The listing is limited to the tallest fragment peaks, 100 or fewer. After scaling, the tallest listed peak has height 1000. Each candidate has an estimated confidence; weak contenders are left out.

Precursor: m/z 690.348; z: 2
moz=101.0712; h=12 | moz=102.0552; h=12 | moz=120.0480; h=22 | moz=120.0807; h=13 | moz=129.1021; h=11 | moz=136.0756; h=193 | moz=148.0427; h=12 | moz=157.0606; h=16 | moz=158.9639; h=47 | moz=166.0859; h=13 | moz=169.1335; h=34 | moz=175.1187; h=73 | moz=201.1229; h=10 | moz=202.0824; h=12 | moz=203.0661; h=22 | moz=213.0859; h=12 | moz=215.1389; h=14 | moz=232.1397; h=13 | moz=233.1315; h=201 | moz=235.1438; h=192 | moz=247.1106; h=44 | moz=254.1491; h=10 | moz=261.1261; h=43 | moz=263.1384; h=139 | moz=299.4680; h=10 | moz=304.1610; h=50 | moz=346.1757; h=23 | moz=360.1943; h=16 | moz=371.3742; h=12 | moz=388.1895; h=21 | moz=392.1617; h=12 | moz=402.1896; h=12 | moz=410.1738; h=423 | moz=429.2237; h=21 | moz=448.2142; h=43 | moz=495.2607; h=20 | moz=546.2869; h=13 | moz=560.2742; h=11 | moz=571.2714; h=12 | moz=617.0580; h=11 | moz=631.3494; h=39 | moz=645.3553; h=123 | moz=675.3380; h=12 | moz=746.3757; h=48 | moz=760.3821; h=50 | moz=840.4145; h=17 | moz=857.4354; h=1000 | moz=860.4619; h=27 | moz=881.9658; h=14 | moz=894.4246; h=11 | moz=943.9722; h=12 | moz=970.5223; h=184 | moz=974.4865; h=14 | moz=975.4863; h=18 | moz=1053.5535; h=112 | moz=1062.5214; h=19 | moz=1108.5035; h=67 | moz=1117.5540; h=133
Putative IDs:
  YVM(+15.99)IPDVIEER, almost certain
Modifications: oxidation on M3
Molecular formula: C61H98N14O20S
Calculated monoisotopic mass: 1378.6803 Da
Matched intensity: 82%
Cleavages seen: 8 of 10
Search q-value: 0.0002
Taxon: Candidatus Nitrosocaldus
Order taken from the database: Y1-V2, I8-E9
Interpreted peaks: {"y(1)": 175.12, "y(2)": 304.16, "y(4)": 546.29, "y(5)": 645.36, "y(6)": 760.38, "y(7)": 857.44, "y(7)^2": 429.22, "y(8)": 970.52, "y(9)": 1117.55, "b(2)": 263.14, "b(3)": 410.17, "y(7)-NH3": 840.41, "y(9)-CH4SO": 1053.55, "b(3)-CH4SO": 346.18, "b(3)-H2O": 392.16, "a(2)": 235.14, "internal PD": 213.09, "internal M(+15.99)I-CO": 233.13, "internal VM(+15.99)": 247.11, "internal M(+15.99)I": 261.13, "internal VM(+15.99)I": 360.19, "imm(E)": 102.06, "imm(Y)": 136.08}

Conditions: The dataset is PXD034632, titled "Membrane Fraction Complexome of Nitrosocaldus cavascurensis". Organism(s): Candidatus Nitrosocaldus cavascurensis. Conditions of this sample: material: cell membrane fraction; medium: freshwater medium with 1 mM ammonium chloride and 1 mM pyruvate; setting: bioreactor batch culture at 68 °C, pH 7.0; extract: n-dodecyl-beta-D-maltoside solubilized membrane proteins, blue-native PAGE gel bands. Protein digestion was performed with trypsin. Measurements were performed with Q Exactive HF as the instrument. Peaks come from MaxQuant's processed lists, in which most multiply charged fragments are given as 1+.